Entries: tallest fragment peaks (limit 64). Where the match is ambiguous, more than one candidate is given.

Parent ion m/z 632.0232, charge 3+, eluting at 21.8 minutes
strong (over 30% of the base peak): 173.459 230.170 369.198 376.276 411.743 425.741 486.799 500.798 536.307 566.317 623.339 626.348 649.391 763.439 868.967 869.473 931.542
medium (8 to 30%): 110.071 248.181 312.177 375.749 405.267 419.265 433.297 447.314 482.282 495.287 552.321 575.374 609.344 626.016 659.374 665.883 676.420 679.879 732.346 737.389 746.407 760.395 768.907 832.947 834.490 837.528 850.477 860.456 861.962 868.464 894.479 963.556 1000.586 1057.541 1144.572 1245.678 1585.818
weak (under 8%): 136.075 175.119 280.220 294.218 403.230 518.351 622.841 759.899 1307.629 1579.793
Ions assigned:
136.075,immonium Y
230.170,intact tag
294.218,b1²⁺
375.749,b2²⁺
376.276,y1
419.265,b3²⁺
500.798,b4²⁺
536.307,y2
566.317,b5²⁺
623.339,b6²⁺
626.016,parent-H2O³⁺
626.348,parent-NH3³⁺
649.391,y3
679.879,b7²⁺
746.407,y4-NH3
759.899,b8²⁺
760.395,b8²⁺ M+1
763.439,y4
837.528,b3
894.479,y5
1000.586,b4
1057.541,y6
1144.572,y7
1245.678,b6
1307.629,y8
Suggested sequence: [TMT6plex]-K[TMT6plex]YSYMNIC[Carbamidomethyl]K[TMT6plex]
Confidence in the match: near certain, 99%
PTMs: a TMT 6/10/11-plex tag on the N-terminus, a TMT 6/10/11-plex tag on K1, carbamidomethylation on C8 and a TMT 6/10/11-plex tag on K9; Formula: C77[13C]12H143N16[15N]3O21S2; Calculated monoisotopic mass: 1893.0461 Da; Source protein: Outer dense fiber protein 1 (ODF1, Q14990); Protein positions: 165-173; Precursor neutral mass: 1893.048 Da

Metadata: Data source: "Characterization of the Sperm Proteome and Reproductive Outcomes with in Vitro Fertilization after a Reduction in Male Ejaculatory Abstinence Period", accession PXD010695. The origin of the sample is Homo sapiens. Protein cleavage by trypsin. For these measurements the instrument was Orbitrap Fusion and fragmentation was done by HCD.